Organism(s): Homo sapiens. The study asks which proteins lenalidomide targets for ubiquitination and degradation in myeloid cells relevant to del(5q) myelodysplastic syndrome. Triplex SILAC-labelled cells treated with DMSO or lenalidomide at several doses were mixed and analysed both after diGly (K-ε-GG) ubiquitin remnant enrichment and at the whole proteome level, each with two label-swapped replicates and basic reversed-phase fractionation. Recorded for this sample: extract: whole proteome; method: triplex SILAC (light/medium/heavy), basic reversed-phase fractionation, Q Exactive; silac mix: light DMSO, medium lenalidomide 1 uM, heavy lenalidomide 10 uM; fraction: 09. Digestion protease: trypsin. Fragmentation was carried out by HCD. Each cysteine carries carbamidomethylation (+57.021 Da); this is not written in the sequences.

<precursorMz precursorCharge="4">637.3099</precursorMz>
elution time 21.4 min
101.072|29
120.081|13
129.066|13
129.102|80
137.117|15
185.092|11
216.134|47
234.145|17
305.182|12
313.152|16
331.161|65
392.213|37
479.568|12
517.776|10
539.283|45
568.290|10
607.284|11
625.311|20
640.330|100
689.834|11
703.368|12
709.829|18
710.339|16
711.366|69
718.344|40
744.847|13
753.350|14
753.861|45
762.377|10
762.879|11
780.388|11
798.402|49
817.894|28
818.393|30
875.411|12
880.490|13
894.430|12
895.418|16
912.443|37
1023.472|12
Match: SKDPPGEKPAQNEGAQNSATFSASK
Probability correct: 0.99
Other contenders: none
PTMs: none; Molecular formula: C106H168N32O41; Cleavages seen: 15 of 24; Species: Homo sapiens; Observed mass: 2545.210 Da; Order not fixed by the main ion series: S1-K2, P4-Q11, S24-K25
Identified fragments: imm Q = 101.072 | imm F = 120.081 | internal GA = 129.066 | y1-H2O = 129.102 | b2 = 216.134 | y2 = 234.145 | y3 = 305.182 | b3-H2O = 313.152 | b3 = 331.161 | y4 = 392.213 | y5 = 539.283 | b11^2+ = 568.290 | b12^2+ = 625.311 | y6 = 640.330 | b13^2+ = 689.834 | b14-NH3^2+ = 709.829 | y7 = 711.366 | b14^2+ = 718.344 | b15^2+ = 753.861 | y8-H2O = 780.388 | y8 = 798.402 | b16^2+ = 817.894 | b16^2+ 13C = 818.393 | y9-H2O = 894.430 | y9-NH3 = 895.418 | y9 = 912.443 | y10-NH3 = 1023.472